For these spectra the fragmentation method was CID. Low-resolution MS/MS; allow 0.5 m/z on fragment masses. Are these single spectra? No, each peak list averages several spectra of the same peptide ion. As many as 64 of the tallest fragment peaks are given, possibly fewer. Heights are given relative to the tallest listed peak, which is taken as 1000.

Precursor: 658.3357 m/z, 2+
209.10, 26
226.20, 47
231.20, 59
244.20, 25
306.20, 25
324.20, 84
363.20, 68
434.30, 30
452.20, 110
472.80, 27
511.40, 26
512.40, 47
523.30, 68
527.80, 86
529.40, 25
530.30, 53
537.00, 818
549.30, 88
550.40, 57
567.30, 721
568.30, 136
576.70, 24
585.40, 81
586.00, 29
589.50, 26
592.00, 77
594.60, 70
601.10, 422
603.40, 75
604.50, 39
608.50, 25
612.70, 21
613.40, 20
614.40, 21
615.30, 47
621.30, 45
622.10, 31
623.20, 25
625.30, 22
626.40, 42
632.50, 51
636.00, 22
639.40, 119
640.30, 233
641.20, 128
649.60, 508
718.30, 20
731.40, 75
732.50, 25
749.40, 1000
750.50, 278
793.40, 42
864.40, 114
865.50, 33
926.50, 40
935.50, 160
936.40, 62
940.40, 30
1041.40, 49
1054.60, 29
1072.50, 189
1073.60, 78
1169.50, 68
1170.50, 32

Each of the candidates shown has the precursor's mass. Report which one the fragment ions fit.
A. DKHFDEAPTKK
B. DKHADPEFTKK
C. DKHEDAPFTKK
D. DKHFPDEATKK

B (DKHADPEFTKK). Tally of matched b and y ions: 10 for A, 15 for B, 12 for C and 12 for D.

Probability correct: 99%
Assignments: {"226.20": "b2-H2O+", "244.20": "b2+", "363.20": "b3-H2O+", "434.30": "b4-H2O+", "452.20": "b4+", "523.30": "y4+", "527.80": "y9-H2O++", "537.00": "y9++", "549.30": "b5-H2O+", "567.30": "b5+", "568.30": "b5+ 13C", "585.40": "b10++", "601.10": "y10++", "649.60": "precursor-H2O++", "731.40": "y6-H2O+", "732.50": "y6-H2O+ 13C", "749.40": "y6+", "750.50": "y6+ 13C", "793.40": "b7+", "864.40": "y7+", "865.50": "y7+ 13C", "935.50": "y8+", "936.40": "y8+ 13C", "940.40": "b8+", "1041.40": "b9+", "1054.60": "y9-H2O+", "1072.50": "y9+", "1073.60": "y9+ 13C", "1169.50": "b10+", "1170.50": "b10+ 13C"}